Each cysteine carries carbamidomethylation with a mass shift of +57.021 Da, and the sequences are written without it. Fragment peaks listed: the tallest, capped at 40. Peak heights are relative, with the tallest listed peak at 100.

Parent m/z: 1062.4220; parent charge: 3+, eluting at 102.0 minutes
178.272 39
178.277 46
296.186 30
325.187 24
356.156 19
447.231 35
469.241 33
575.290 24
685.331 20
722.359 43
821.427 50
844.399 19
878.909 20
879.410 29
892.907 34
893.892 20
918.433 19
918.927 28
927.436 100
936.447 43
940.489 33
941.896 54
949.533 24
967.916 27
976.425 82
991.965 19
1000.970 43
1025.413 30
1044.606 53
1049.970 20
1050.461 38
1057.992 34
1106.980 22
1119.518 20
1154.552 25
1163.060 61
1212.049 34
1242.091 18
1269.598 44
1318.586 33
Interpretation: AAIGSS(ph)PLNFPS(ph)S(ph)SQRQNS(ph)DVFQSQGR
Probability: 20%
Other contenders: AAIGSS(ph)PLNFPS(ph)SS(ph)QRQNS(ph)DVFQSQGR (prob. 20%); AAIGSS(ph)PLNFPSS(ph)S(ph)QRQNS(ph)DVFQSQGR (prob. 15%); AAIGS(ph)SPLNFPS(ph)S(ph)SQRQNS(ph)DVFQSQGR (prob. 10%)
The peaks do not settle the modification site.
Fragment ions (best match): 447.231 y4, 575.290 y5 +Q, 722.359 y6 +F, 821.427 y7 +V, 936.447 y8 +D, 1119.518 y10-H3PO4, 1025.413 y17-H3PO4^2+, 469.241 b6-H3PO4, 940.489 b10-H3PO4, 325.187 int. PLN

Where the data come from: The material is from Saccharomyces cerevisiae. Sample details: run type: fraction series; material: purified MCM2-7 double hexamer-Sld3/Sld7 protein complex; treatment: BS3 crosslinking; dose: 5 mM BS3; extract: tryptic peptides, size exclusion enriched crosslinked peptides; fraction: SEC fraction 9. Proteolytic enzyme: trypsin. MS instrument: Orbitrap Fusion Lumos.